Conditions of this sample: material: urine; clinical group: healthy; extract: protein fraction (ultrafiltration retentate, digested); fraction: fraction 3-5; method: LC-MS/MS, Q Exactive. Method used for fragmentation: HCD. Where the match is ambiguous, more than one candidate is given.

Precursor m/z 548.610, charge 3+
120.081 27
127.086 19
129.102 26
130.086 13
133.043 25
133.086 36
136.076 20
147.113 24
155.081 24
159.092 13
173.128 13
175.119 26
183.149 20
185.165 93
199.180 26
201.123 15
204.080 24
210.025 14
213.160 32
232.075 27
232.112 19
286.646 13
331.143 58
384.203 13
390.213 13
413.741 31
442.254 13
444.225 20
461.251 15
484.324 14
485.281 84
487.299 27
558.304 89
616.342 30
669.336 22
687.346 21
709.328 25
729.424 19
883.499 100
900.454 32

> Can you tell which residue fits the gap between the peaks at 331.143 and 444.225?
Subtraction gives 113.082, which matches the residue mass of leucine or isoleucine (L/I) (113.084).

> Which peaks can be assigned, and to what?
y1-H2O at 129.102 | y1-NH3 at 130.086 | a1 at 133.043 | y1 at 147.113 | imm. W at 159.092 | a2 at 204.080 | b2 at 232.075 | b3 at 331.143 | y3 at 390.213 | b4 at 444.225 | y4 at 461.251 | y5 at 558.304 | y6-H2O at 669.336 | y6 at 687.346 | y9 at 900.454

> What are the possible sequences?
C(cam)AVLQATGGVEPAGWK 0.99
Another precursor seems to contribute: IVGPLEVNVR/2 at m/z 548.33, with y1 at 175.119 | b2 at 213.160 | y4 at 487.299 | y5 at 616.342 | y6 at 729.424 | y8 at 883.499